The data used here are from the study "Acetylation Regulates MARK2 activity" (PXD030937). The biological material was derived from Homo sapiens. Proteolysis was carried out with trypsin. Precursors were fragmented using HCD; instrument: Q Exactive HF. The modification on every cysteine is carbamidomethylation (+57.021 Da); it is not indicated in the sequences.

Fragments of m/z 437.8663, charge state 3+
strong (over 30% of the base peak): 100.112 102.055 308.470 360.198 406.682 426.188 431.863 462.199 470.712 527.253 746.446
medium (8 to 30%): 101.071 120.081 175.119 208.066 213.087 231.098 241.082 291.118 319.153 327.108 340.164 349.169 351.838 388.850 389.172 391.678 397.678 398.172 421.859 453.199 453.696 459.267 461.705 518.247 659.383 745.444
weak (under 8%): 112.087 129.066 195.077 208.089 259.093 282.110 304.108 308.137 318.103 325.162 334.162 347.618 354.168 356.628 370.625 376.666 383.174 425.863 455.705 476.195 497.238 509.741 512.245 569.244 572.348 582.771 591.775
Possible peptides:
#1 EEIQDSLVGQR, carrying a calcium ion in place of two protons (+37.947 Da) at an undetermined site (prob. 90%)
Protein match: Serine/threonine-protein kinase MARK2 (MARK2, Q7KZI7)
Organism: Homo sapiens
Peak identities: 431.863 (precursor-H2O+++) | 406.682 (y7++) | 360.198 (y3+) | 470.712 (y8++) | 527.253 (y9++) | 102.055 (a1+) | 462.199 (y8-NH3++) | 101.071 (immonium Q) | 175.119 (y1+) | 459.267 (y4+) | 461.705 (y8-H2O++) | 398.172 (y7-NH3++) | 231.098 (a2+) | 241.082 (b2-H2O+) | 397.678 (y7-H2O++) | 351.838 (y9+++) | 518.247 (y9-H2O++) | 659.383 (y6+) | 259.093 (b2+) | 591.775 (y10++) | 582.771 (y10-H2O++) | 112.087 (immonium R-NH3) | 354.168 (b3-H2O+) | 572.348 (y5+)